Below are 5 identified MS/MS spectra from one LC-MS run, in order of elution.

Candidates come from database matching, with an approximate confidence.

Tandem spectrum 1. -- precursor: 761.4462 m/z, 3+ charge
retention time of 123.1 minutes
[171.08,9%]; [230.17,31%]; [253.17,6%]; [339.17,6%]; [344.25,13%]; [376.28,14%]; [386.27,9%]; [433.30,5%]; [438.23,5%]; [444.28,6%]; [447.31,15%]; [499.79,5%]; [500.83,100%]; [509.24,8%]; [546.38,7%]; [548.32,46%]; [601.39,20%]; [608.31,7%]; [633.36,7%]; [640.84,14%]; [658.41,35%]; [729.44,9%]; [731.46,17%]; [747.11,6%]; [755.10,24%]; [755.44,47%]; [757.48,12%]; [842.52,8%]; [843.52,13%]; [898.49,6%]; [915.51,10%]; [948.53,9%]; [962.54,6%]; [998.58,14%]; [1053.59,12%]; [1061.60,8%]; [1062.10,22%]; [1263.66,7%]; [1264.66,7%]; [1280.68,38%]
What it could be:
1. [TMT6plex]-RTLEGELHDLRGQVAK[TMT6plex] via the M+2 peak (99%)
Intensity explained: 55%; Organism: Homo sapiens; Measured neutral mass: 2281.317 Da (M+2 peak)
Peak labels:
500.83	y7²⁺
755.44	p-NH3³⁺ isotope
1280.68	b9
230.17	tag ion
755.10	p-NH3³⁺
731.46	y5
447.31	y2
376.28	y1
640.84	b9²⁺
915.51	b6
386.27	b1
729.44	b4
546.38	y3
1264.66	b9-NH3 isotope
1263.66	b9-NH3
444.28	y6²⁺

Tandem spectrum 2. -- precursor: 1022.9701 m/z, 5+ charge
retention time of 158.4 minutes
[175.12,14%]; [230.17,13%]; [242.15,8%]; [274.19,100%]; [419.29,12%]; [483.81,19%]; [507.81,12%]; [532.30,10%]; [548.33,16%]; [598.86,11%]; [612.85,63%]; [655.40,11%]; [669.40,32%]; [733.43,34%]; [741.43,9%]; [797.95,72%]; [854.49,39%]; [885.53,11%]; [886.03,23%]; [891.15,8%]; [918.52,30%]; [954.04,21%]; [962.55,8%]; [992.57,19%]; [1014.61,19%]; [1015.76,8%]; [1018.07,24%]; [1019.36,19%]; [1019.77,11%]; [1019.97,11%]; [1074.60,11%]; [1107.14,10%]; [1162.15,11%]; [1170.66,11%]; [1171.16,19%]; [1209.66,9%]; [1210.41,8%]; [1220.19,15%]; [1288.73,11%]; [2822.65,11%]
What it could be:
1. [TMT6plex]-K[TMT6plex]LHEEEIQELQAQIQEQHVQIDVDVSK[TMT6plex]PDLTAALRDVR via the M+2 peak (95%)
Intensity explained: 84%; Organism: Homo sapiens; Measured neutral mass: 5109.814 Da (M+2 peak)
Peak labels:
274.19	y2
797.95	b9²⁺
612.85	b6²⁺
854.49	b10²⁺
733.43	b8²⁺
669.40	b7²⁺
918.52	b11²⁺
1018.07	b13²⁺
886.03	y14²⁺ isotope
954.04	b12²⁺
1171.16	y19²⁺ isotope
1014.61	y9
483.81	b4²⁺
992.57	y16²⁺
548.33	b5²⁺
1220.19	y20²⁺
175.12	y1
230.17	tag ion
419.29	b3²⁺
507.81	y9²⁺
885.53	y14²⁺
1074.60	b14²⁺
1170.66	y19²⁺
1162.15	y19-NH3²⁺
1288.73	y21²⁺
532.30	b9³⁺
1209.66	y11-NH3
242.15	int. IQ

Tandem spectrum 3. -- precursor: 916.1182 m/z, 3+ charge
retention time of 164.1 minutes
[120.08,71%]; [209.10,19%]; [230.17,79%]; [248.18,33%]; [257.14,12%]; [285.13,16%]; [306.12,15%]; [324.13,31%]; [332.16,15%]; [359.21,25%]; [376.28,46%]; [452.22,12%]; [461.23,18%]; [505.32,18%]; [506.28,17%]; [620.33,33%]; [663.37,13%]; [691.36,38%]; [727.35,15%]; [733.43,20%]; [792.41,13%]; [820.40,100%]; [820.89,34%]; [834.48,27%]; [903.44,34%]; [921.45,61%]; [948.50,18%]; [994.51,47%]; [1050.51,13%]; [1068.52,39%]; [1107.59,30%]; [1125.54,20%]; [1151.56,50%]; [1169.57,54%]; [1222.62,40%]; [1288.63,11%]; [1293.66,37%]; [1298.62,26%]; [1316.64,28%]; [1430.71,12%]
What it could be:
1. [TMT6plex]-EFNAETFTFHADIC[Carbamidomethyl]TLS[Formyl]EK[TMT6plex] (85%)
Mass error: -1.2 ppm; Intensity explained: 87%; Organism: Homo sapiens; Measured neutral mass: 2745.333 Da
Peak labels:
820.40	b5
230.17	tag ion
120.08	imm(F)
921.45	b6
1169.57	b8
1151.56	b8-H2O
994.51	y6
376.28	y1
1222.62	y8
1068.52	b7
691.36	b4
1293.66	y9
903.44	b6-H2O
620.33	b3
324.13	int. HAD
1107.59	y7
1316.64	b9
834.48	y5
1298.62	b9-H2O
359.21	b1
733.43	y4
209.10	int. HA
505.32	y2
506.28	b2
285.13	int. FH
727.35	b10²⁺
663.37	a4
792.41	a5
1050.51	b7-H2O
257.14	int. FH-CO
1430.71	y10
1288.63	a9

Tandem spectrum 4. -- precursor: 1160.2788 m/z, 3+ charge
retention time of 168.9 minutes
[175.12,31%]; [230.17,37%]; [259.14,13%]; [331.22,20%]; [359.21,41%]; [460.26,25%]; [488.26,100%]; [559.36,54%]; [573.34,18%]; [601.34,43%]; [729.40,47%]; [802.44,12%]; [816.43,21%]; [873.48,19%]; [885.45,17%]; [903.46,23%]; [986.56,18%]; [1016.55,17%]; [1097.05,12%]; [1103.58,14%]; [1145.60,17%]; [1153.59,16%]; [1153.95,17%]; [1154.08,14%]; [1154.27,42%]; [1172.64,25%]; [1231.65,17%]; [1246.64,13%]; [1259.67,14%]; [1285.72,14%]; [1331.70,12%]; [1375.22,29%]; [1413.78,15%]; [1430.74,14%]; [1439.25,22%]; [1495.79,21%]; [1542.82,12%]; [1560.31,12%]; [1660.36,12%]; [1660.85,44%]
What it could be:
1. [TMT6plex]-EEIQSSISGVTAAYNREQLWLANEGLITR via the M+1 peak (99%)
Intensity explained: 91%; Organism: Homo sapiens; Measured neutral mass: 3477.815 Da (M+1 peak)
Peak labels:
488.26	b2
559.36	y5
729.40	b4
601.34	b3
1154.27	p-NH3³⁺
359.21	b1
230.17	tag ion
175.12	y1
1375.22	y25²⁺
460.26	a2
1172.64	y10
903.46	b6
1439.25	y26²⁺
816.43	b5
1495.79	y27²⁺
331.22	a1
873.48	y8
986.56	y9
573.34	a3
885.45	b6-H2O
1016.55	b7
1231.65	y22²⁺
1153.95	p-H2O³⁺
1153.59	b19²⁺
1413.78	y12
1259.67	b10
1103.58	b8
1430.74	y26-NH3²⁺
1285.72	y11
1246.64	b20²⁺
259.14	y2-NH3
1331.70	y24²⁺
1542.82	y13
1560.31	y28²⁺
802.44	y7
1097.05	b18²⁺

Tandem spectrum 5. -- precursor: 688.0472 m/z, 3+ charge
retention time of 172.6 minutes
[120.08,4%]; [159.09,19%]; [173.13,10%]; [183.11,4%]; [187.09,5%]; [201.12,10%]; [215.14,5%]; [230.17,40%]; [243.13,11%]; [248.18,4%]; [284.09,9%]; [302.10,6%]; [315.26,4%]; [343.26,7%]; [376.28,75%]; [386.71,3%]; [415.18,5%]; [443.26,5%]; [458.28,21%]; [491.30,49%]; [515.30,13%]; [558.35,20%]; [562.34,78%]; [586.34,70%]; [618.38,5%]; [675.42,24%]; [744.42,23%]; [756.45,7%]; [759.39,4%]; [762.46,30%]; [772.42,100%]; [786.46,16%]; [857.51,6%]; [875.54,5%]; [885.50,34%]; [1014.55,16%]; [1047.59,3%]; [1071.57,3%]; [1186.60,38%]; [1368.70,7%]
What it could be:
1. [TMT6plex]-LDGAWLEGDLSLADK[TMT6plex] via the M+1 peak (99%)
Intensity explained: 93%; Organism: Homo sapiens; Measured neutral mass: 2061.120 Da (M+1 peak)
Peak labels:
772.42	b5
562.34	y3
376.28	y1
586.34	b4
491.30	y2
230.17	tag ion
1186.60	b9
885.50	b6
762.46	y5
675.42	y4
744.42	a5
458.28	b2
558.35	a4
159.09	imm(W)
1014.55	b7
515.30	b3
243.13	int. LE
201.12	int. LS
173.13	int. LS-CO
284.09	int. EGD-H2O
343.26	b1
1368.70	b11-H2O
302.10	int. EGD
857.51	a6
415.18	int. LEGD
875.54	y6
215.14	int. LE-CO
183.11	int. LS-H2O
315.26	a1
1071.57	b8
1047.59	y8

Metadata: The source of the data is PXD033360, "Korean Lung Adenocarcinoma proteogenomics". Sample origin: Homo sapiens. Conditions of this sample: material: lung tissue; clinical group: never-smoker lung adenocarcinoma without EGFR or ALK alteration; extract: tryptic peptides, high-pH reversed-phase fraction, global proteome; fraction: 16. Peptides were produced with trypsin as the protease. For these measurements the instrument was Q Exactive and fragmentation was done by HCD.